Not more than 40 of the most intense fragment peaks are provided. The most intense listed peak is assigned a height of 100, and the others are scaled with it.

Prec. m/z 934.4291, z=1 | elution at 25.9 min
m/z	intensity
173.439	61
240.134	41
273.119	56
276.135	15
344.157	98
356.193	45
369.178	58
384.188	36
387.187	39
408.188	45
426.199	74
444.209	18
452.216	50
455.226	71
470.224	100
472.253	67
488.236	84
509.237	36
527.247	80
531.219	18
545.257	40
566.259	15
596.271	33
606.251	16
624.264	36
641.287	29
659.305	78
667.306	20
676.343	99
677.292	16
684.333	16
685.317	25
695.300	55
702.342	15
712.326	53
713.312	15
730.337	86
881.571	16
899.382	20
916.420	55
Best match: EEKTGNAW (prob. 99%)
Mods: none | Mass error: +2.8 ppm | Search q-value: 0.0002 | Protein's organism: Homo sapiens
Peak labels: 273.119 [int. TGN] | 276.135 [y2+] | 344.157 [int. TGNA] | 387.187 [b3+] | 470.224 [b4-H2O+] | 488.236 [b4+] | 527.247 [b5-H2O+] | 531.219 [y5-NH3+] | 545.257 [b5+] | 641.287 [b6-H2O+] | 659.305 [b6+] | 676.343 [y6+] | 702.342 [a7+] | 712.326 [b7-H2O+] | 713.312 [b7-NH3+] | 730.337 [b7+] | 916.420 [p-H2O+]

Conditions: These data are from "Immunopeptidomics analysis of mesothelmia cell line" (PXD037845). Taxonomy: Homo sapiens. The peptides under study were measured in the absence of a protease digestion step. Data acquired on Orbitrap Fusion.